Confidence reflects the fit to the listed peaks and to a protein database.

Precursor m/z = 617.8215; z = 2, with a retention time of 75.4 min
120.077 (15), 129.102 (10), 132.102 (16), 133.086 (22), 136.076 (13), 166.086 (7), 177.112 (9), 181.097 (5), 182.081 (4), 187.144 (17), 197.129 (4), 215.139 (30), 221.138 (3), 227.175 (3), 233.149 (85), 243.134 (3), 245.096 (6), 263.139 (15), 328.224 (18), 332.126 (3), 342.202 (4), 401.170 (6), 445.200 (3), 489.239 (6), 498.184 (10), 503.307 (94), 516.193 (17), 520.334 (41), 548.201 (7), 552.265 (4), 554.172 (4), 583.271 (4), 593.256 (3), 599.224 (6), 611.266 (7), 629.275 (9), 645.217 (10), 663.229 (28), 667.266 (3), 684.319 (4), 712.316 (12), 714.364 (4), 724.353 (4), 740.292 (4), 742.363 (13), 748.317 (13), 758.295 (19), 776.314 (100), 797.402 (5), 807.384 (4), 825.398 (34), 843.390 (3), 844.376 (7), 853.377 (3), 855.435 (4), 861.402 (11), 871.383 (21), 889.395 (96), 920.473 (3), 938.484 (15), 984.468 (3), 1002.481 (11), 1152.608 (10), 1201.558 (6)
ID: M[+15.9949]PSSEDLLLTL, very high, 99%
Modifications: oxidation on M1 | Chemical formula: C53H91N11O20S | Mass error: +9.9 ppm | Matched intensity: 61% | Bonds covered: 8 of 10 | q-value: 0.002 | Source protein: E3 ubiquitin-protein ligase listerin (LTN1, O94822)
Peak identities: y1 +L (132.10), y2 +T (233.15), b2 +M[+15.9949]P (245.10), b3 +S (332.13), b5 +SE (548.20), b6 +D (663.23), b7 +L (776.31), b8 +L (889.40), b9 +L (1002.48), y2-H2O (215.14), y3-H2O (328.22), b2-CH4SO (181.10), b6-H2O (645.22), b7-CH4SO (712.32), b7-H2O (758.30), b8-CH4SO (825.40), b8-H2O (871.38), b9-CH4SO (938.48), b9-H2O (984.47), a7 (748.32), a8 (861.40), internal LL (227.18), internal DLL (342.20), internal PSSE (401.17), internal PSSED (516.19), internal PSSEDL (629.28)

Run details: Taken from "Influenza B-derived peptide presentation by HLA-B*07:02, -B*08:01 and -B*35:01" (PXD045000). Origin (species): Homo sapiens. Sample details: strain: C1R.B*35:01; material: B-lymphoblastoid cells; genotype: transfected with HLA-B*35:01; treatment: uninfected; extract: HLA class I peptides immunopurified with W6/32 antibody; fraction: pool 3. The peptides were analyzed without enzymatic digestion. Note that the instrument was Q Exactive.